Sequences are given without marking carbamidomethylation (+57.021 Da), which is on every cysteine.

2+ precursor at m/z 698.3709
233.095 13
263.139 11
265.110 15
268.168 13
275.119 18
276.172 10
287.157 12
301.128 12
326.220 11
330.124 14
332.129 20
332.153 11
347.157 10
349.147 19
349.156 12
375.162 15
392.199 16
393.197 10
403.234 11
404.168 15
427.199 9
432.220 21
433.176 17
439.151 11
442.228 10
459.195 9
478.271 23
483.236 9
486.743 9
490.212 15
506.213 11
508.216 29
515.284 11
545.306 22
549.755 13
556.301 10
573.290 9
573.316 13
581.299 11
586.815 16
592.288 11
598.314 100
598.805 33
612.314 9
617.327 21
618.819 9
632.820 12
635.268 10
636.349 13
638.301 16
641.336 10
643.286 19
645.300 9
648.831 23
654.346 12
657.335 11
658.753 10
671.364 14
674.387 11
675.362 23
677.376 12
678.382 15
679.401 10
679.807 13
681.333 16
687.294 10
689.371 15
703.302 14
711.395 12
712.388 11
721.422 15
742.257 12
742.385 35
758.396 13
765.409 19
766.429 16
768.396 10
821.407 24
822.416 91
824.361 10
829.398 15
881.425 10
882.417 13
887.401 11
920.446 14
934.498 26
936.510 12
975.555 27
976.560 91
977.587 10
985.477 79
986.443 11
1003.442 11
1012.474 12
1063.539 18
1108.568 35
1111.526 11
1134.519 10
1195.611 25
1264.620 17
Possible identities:
#1 VTPLGWTYYPAK - 0.99
Mods: none; Molecular formula: C69H98N14O17; Mass error: +2.7 ppm; Share of listed intensity explained: 19%; Backbone bonds with an ion: 6 of 11; Observed mass: 1394.727 Da
What each peak is:
478.271: y4
641.336: y5
742.385: y6
985.477: y8
1195.611: y10
598.314: y10++
648.831: y11++
636.349: b6-H2O
1063.539: b9-H2O
689.371: prec-H2O++
Likely interfering peptide: MEAEIFELEQR, 2+, precursor 697.83. Ions: b3 332.129, y3 432.220, y4 545.306, y7 934.498

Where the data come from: The analysed material came from Schizosaccharomyces pombe 927. Sample conditions: material: mitochondria; extract: anti-cMyc immunoprecipitate. Proteins were digested with trypsin. MS instrument: timsTOF Pro.